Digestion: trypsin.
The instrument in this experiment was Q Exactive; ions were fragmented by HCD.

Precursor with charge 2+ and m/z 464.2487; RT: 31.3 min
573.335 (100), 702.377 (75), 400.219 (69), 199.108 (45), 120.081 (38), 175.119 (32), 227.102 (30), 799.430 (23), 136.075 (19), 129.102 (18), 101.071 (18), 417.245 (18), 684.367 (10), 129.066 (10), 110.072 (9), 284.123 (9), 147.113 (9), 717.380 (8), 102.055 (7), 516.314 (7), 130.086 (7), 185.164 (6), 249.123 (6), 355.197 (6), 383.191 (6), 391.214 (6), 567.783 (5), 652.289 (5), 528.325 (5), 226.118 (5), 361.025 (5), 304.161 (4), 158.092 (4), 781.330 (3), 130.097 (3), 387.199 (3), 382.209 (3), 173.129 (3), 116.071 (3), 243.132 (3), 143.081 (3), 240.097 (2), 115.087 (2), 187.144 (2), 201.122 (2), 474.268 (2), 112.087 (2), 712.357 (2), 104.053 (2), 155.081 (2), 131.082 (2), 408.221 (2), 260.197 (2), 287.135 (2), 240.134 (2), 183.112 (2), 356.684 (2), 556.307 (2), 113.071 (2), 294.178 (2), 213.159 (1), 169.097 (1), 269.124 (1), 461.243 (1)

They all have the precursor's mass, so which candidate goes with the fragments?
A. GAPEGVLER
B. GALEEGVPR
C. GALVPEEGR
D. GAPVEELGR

The answer is GAPEGVLER, option A. Totals of matched b and y ions: 10 for A, 4 for B, 4 for C and 7 for D.

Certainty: 0.99
Marked peaks: 175.119 is y1, 304.161 is y2, 417.245 is y3, 516.314 is y4, 573.335 is y5, 702.377 is y6, 799.430 is y7, 400.219 is y7²⁺, 129.066 is b2, 226.118 is b3, 158.092 is y1-NH3, 287.135 is y2-NH3, 556.307 is y5-NH3, 684.367 is y6-H2O, 391.214 is y7-H2O²⁺, 101.071 is a2, 169.097 is AP internal, 185.164 is VL-CO internal, 199.108 is PE-CO internal, 213.159 is VL internal, 227.102 is PE internal, 243.132 is LE internal, 284.123 is PEG internal, 383.191 is PEGV internal, 102.055 is imm(E), 112.087 is imm(R-NH3)